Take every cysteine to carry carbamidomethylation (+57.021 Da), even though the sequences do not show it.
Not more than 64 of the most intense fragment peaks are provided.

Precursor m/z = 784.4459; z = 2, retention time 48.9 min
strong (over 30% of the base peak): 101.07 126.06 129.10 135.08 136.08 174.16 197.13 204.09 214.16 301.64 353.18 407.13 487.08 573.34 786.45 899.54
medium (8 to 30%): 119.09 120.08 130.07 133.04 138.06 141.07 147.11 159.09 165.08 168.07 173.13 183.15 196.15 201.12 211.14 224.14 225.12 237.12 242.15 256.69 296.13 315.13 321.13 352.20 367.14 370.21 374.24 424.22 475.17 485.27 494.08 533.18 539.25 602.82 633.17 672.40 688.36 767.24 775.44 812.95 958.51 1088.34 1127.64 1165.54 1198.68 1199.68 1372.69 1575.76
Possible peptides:
* QLQADILNVAQNLK, secure, 99%
Mods: none | Monoisotopic mass: 1566.8730 Da | Explained intensity: 36% | Bond coverage: 9 of 13 | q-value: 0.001 | Organism: Xenopus laevis | Neutral mass: 1566.877 Da | Order taken from the database: Q1-L2, D5-I6, A10-Q11, N12-L13
Explained peaks: 101.07: a1, 129.10: y1-H2O, 147.11: y1, 214.16: a2, 224.14: b2-H2O, 225.12: b2-NH3, 242.15: b2, 315.13: QAD internal, 352.20: b3-H2O, 353.18: b3-NH3, 370.21: b3, 374.24: y3, 424.22: b4-NH3, 485.27: y4-NH3, 539.25: b5-NH3, 573.34: y5, 672.40: y6, 775.44: prec-H2O++, 786.45: y7, 899.54: y8, 1127.64: y10, 1198.68: y11, 1199.68: y11 iso1

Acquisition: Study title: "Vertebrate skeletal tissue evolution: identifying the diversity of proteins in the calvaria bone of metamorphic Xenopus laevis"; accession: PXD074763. The specimen is from Xenopus laevis. Stage NF60 calvaria cleaned with collagenase/trypsin and dried, chondroitinase-treated, then extracted sequentially with 4 M guanidine (E1) and 0.5 M EDTA (E2). SP3 cleanup and trypsin digestion, reversed-phase nanoLC on UltiMate 3000 with Q Exactive HF-X, HCD. Sample conditions: material: calvaria bone (frontoparietal); time: stage NF60 (metamorphic tadpole). Cleavage enzyme: trypsin. The spectra come from Q Exactive HF-X, and fragmentation was by HCD.